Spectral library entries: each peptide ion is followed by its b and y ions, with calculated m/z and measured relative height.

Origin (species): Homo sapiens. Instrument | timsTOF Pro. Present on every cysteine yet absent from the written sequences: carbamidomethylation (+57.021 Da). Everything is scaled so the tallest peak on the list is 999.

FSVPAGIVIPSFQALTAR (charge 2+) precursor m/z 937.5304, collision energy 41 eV
431.229  999 <b4>
559.287  848 <b6>
659.383  588 <y6>
672.372  260 <b7>
771.440  831 <b8>
884.524  428 <b9>
990.537  722 <y9>
1103.621  386 <y10>
1202.689  579 <y11>
1372.795  311 <y13>
1540.885  520 <y15>

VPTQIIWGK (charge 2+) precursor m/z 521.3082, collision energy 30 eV
390.214  902 <y3>
503.298  699 <y4>
616.382  707 <y5>
652.403  999 <b6>
744.440  451 <y6>
845.488  725 <y7>
942.541  389 <y8>

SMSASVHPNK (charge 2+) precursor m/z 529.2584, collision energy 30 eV
358.208  656 <y3>
495.267  250 <y4>
681.368  280 <y6>
752.405  330 <y7>
839.437  999 <y8>

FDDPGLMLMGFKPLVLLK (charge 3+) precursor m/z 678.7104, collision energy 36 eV
260.197  447 <y2>
263.103  435 <b2>
378.130  435 <b3>
472.349  625 <y4>
629.901  264 <y11++>
645.288  447 <b6>
682.486  999 <y6>
695.422  846 <y12++>
780.474  539 <y14++>
810.581  355 <y7>
829.001  643 <y15++>
831.425  233 <b15++>
886.514  337 <y16++>
889.412  294 <b8>
944.509  276 <b17++>
957.650  754 <y8>
1014.671  901 <y9>
1077.474  741 <b10>
1145.712  135 <y10>
1224.543  331 <b11>
1258.796  233 <y11>